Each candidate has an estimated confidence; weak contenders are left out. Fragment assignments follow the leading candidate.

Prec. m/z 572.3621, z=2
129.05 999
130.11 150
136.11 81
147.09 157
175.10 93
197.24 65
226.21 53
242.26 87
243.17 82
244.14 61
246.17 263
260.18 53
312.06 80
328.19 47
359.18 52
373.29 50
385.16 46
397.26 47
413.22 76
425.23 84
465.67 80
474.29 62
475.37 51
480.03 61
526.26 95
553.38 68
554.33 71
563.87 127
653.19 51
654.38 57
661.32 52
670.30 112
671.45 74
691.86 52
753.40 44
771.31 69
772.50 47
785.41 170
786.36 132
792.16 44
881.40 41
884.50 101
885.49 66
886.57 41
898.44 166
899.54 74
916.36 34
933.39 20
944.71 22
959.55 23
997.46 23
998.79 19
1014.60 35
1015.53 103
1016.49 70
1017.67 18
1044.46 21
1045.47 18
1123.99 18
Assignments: y2 (246.17); b2 (260.18); y3 (359.18); b3 (373.29); b4 (474.29); b5-H2O (553.38); b5-NH3 (554.33); b6-H2O (654.38); y6 (670.30); y7-H2O (753.40); b7 (785.41); b8-NH3 (881.40); y8 (884.50); y8 13C (885.49); b8 (898.44); b8 13C (899.54); y9-H2O (997.46); y9 (1015.53); y9 13C (1016.49)
Assignment: KMITPTIIKV
Probability: 99%
Formula: C53H98N12O13S
Error: -0.0 ppm
Explained intensity: 33%
Cleavages seen: 6 of 9
Measured neutral mass: 1142.710 Da
Order not fixed by the main ion series: P5-I7, K9-V10

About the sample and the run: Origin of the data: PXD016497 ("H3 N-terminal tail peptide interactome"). Species sampled: Xenopus laevis. Sample conditions: material: egg extract; extract: biotinylated H3.3 N-terminal tail peptide pull-down, streptavidin beads. Enzyme used for proteolysis: trypsin. The mass spectrometer used was Orbitrap Fusion, with HCD as the fragmentation method. The fragment scans are low resolution (about ±0.5 m/z).